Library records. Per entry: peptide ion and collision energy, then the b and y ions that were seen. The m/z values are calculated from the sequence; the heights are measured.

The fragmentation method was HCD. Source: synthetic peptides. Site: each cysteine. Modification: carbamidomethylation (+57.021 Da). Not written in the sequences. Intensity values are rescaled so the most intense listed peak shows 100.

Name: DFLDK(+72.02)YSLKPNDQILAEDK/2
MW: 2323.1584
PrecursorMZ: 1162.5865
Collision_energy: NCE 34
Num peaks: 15
147.113 30 y1
262.140 60 y2
263.103 63 b2
376.187 26 b3
391.182 27 y3
462.219 43 y4
491.214 19 b4
575.304 47 y5
691.330 27 b5
816.446 14 y7
1054.509 14 b8
1142.569 100 y10
1270.664 19 y11
1383.748 13 y12
1470.780 26 y13

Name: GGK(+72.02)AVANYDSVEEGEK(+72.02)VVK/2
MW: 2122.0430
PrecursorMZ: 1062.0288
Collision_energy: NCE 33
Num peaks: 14
147.113 8 y1
246.181 8 y2
315.166 100 b3
386.203 48 b4
485.272 13 b5
545.366 15 y4
556.309 10 b6
731.430 17 y6
860.472 7 y7
989.515 9 y8
1175.615 6 y10
1290.642 13 y11
1567.749 7 y13
1638.786 7 y14

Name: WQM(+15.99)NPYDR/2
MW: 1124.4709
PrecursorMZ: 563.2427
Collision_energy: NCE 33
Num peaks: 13
175.119 96 y1
275.635 5 y4++
290.146 10 y2
315.145 30 b2
406.174 2 y6++
453.209 10 y3
462.181 8 b3
470.203 2 y7++
550.262 100 y4
664.305 67 y5
811.340 86 y6
939.399 30 y7
951.367 2 b7

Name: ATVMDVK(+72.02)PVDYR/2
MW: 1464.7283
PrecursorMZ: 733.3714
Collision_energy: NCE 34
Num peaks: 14
173.092 14 b2
175.119 21 y1
272.160 14 b3
338.182 99 y2
403.201 2 b4
453.209 6 y3
518.228 7 b5
552.278 4 y4
649.330 100 y5
849.446 52 y6
948.515 50 y7
1063.542 67 y8
1194.582 52 y9
1293.651 11 y10

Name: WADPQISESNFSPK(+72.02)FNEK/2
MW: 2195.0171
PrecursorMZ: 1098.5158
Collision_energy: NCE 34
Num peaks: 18
147.113 14 y1
258.124 4 b2
276.155 6 y2
373.151 13 b3
390.198 26 y3
537.267 37 y4
598.262 13 b5
711.346 13 b6
737.383 7 y5
834.436 100 y6
912.444 5 y15++
921.468 40 y7
1068.536 13 y8
1182.579 12 y9
1269.611 22 y10
1398.654 9 y11
1485.686 61 y12
1598.770 14 y13

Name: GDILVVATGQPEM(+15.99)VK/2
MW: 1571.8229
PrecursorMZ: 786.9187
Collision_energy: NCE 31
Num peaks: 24
147.113 14 y1
173.056 1 b2
246.181 4 y2
286.140 100 b3
393.217 13 y3
399.224 67 b4
402.700 1 y7++
488.742 1 y9++
498.292 54 b5
522.259 3 y4
538.276 1 y10++
597.361 10 b6
619.312 78 y5
668.398 3 b7
747.371 2 y6
769.445 62 b8
804.392 32 y7
826.467 4 b9
905.440 25 y8
954.525 1 b10
976.477 41 y9
1075.545 47 y10
1174.614 19 y11
1287.698 2 y12

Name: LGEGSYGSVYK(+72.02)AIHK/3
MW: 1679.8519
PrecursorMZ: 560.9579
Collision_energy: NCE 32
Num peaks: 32
147.113 36 y1
171.113 83 b2
234.650 1 y4++
284.172 61 y2
300.155 6 b3
334.708 4 y5++
357.177 3 b4
397.256 29 y3
416.240 22 y6++
444.209 1 b5
465.774 3 y7++
468.293 43 y4
509.290 7 y8++
537.801 30 y9++
607.290 3 b11++
619.332 31 y10++
662.848 10 y11++
664.294 5 b7
668.409 43 y5
691.359 24 y12++
751.326 2 b8
755.880 4 y13++
767.880 2 b14++
784.391 34 y14++
831.472 100 y6
930.541 25 y7
1013.457 1 b10
1017.573 22 y8
1074.594 74 y9
1237.658 15 y10
1324.690 1 y11
1381.711 7 y12

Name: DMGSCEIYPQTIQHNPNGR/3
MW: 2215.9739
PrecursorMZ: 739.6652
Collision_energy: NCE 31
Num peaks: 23
175.119 75 y1
232.140 13 y2
247.075 59 b2
304.096 28 b3
391.128 3 b4
411.702 6 y7++
443.236 33 y4
468.244 20 y8++
551.159 3 b5
557.279 29 y5
582.797 19 y10++
631.323 100 y11++
680.201 14 b6
694.338 35 y6
712.855 11 y12++
793.286 7 b7
833.918 16 y14++
936.406 2 b16++
993.428 4 b17++
1036.528 8 y9
1164.587 6 y10
1261.640 38 y11
1424.703 25 y12

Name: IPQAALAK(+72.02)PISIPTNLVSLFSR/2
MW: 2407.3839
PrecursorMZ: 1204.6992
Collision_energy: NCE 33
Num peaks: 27
175.119 5 y1
211.144 5 b2
262.151 2 y2
339.203 6 b3
409.219 3 y3
410.240 9 b4
481.277 35 b5
522.303 1 y4
594.361 9 b6
609.336 5 y5
665.398 13 b7
708.404 3 y6
821.488 2 y7
865.514 7 b8
935.531 2 y8
962.567 1 b9
1036.579 1 y9
1117.643 1 b21++
1133.631 33 y10
1246.715 5 y11
1333.747 12 y12
1446.832 4 y13
1543.884 100 y14
1744.000 15 y15
1815.037 13 y16
1928.122 5 y17
1999.159 4 y18

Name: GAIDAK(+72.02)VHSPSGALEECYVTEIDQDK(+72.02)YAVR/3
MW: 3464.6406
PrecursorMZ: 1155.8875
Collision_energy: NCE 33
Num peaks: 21
175.119 43 y1
274.187 16 y2
345.224 21 y3
508.288 32 y4
632.320 14 b13++
708.404 47 y5
817.905 13 b16++
823.431 21 y6
864.457 19 b8
951.489 64 y7
1066.516 100 y8
1135.574 13 b11
1179.600 67 y9
1263.633 23 b13
1308.643 37 y10
1376.717 22 b14
1409.691 95 y11
1505.759 12 b15
1508.759 21 y12
1634.802 17 b16
1671.822 8 y13

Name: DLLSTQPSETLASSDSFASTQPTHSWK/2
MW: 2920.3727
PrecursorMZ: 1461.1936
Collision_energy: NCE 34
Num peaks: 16
229.118 92 b2
342.202 65 b3
420.224 16 y3
429.234 25 b4
557.283 11 y4
658.331 12 y5
658.341 12 b6
755.383 100 y6
755.393 100 b7
1071.522 21 y9
1132.527 12 y21++
1142.559 16 y10
1376.659 21 y12
1578.718 14 y14
1665.750 14 y15
1736.787 17 y16

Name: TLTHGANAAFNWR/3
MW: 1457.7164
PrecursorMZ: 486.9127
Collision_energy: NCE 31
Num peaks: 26
175.119 35 y1
215.139 22 b2
238.124 2 y3++
255.637 1 b5++
291.156 3 b6++
311.658 5 y4++
316.187 1 b3
361.198 25 y2
383.696 3 b8++
453.246 9 b4
475.236 46 y8++
475.241 46 y3
510.267 6 b5
572.276 8 y10++
581.304 16 b6
622.310 100 y4
622.800 4 y11++
679.342 6 y12++
693.347 23 y5
695.347 30 b7
764.384 9 y6
766.384 33 b8
837.421 9 b9
878.427 4 y7
949.464 1 y8
1006.485 9 y9